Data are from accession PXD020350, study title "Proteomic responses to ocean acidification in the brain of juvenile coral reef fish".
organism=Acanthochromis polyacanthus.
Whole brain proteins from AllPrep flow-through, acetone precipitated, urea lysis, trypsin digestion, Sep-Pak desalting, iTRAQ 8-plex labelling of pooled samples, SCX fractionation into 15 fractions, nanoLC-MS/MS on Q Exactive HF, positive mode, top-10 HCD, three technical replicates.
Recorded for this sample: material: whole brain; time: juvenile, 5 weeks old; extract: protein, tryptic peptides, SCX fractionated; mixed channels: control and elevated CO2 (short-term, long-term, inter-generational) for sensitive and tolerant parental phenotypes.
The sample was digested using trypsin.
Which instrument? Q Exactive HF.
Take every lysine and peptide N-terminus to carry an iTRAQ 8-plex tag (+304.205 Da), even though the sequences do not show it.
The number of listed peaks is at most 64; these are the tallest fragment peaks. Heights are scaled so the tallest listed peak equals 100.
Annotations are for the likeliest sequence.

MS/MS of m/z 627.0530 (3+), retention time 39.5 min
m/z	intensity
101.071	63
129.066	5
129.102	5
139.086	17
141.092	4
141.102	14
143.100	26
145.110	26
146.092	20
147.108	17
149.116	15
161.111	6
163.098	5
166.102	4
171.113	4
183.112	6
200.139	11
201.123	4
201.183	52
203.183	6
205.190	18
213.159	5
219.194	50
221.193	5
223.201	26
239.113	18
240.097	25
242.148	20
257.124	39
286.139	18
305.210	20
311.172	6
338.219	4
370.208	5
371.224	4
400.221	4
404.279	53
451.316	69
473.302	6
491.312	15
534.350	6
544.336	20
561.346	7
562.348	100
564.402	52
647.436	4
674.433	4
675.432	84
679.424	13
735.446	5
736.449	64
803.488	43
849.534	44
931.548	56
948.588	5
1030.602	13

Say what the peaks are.
m/z 451.316: y1
m/z 564.402: y2
m/z 679.424: y3
m/z 736.449: y4
m/z 849.534: y5
m/z 948.588: y6
m/z 404.279: b1
m/z 491.312: b2
m/z 562.348: b3
m/z 675.432: b4
m/z 803.488: b5
m/z 931.548: b6
m/z 1030.602: b7
m/z 473.302: b2-H2O
m/z 544.336: b3-H2O
m/z 534.350: a3
m/z 647.436: a4
m/z 171.113: LG internal
m/z 213.159: VL internal
m/z 242.148: IQ internal
m/z 257.124: QQ internal
m/z 286.139: LGD internal
m/z 370.208: IQQ internal
m/z 400.221: SAIQ internal
m/z 101.071: imm. Q
m/z 305.210: intact tag

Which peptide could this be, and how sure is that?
{"VSAIQQVLGDLK": "99%"}

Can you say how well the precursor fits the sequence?
Theory gives m/z 627.0539; the error is then -1.5 ppm.